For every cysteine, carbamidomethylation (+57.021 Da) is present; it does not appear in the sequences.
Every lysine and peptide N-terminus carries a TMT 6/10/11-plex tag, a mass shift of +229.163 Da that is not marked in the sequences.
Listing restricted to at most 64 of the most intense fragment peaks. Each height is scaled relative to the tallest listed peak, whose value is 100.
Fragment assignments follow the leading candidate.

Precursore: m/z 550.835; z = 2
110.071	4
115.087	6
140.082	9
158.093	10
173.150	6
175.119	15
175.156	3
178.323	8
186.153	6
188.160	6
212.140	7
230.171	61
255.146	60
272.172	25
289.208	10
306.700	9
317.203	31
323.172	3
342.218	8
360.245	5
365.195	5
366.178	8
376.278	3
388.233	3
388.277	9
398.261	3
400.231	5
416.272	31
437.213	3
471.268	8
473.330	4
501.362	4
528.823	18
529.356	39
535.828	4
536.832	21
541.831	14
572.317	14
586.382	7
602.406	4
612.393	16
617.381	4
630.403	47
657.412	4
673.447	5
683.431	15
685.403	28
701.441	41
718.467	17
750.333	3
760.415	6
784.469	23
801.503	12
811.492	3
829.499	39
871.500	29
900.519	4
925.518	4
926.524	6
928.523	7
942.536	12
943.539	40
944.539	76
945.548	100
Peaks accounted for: y1-17 at 158.093; y1 at 175.119; intact tag at 230.171; y2-17 at 255.146; y2 at 272.172; a1 at 289.208; b1 at 317.203; a2 at 388.277; b2-18 at 398.261; y3 at 400.231; b2 at 416.272; y4 at 471.268; a3 at 501.362; b3 at 529.356; p-18^2+ at 541.831; y5 at 572.317; a4 at 602.406; b4-18 at 612.393; b4 at 630.403; a5 at 673.447; b5-18 at 683.431; y6 at 685.403; b5 at 701.441; y7 at 784.469; a6 at 801.503; b6-18 at 811.492; b6 at 829.499
Top hit: SVLTAQPR
Match probability: 0.99
Other possibilities: none
Modifications: only the fixed ones
Elemental formula: C45[13C]4H86N13[15N]O14
Monoisotopic mass: 1099.6552 Da
Explained intensity: 55%
Observed mass: 1099.655 Da
Stretches of unproven order: none

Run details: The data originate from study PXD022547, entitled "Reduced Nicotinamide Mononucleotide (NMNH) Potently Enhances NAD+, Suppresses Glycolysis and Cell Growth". The sample originates from Homo sapiens. Digestion: trypsin. Acquisition details: instrument Orbitrap Fusion Lumos, fragmentation HCD.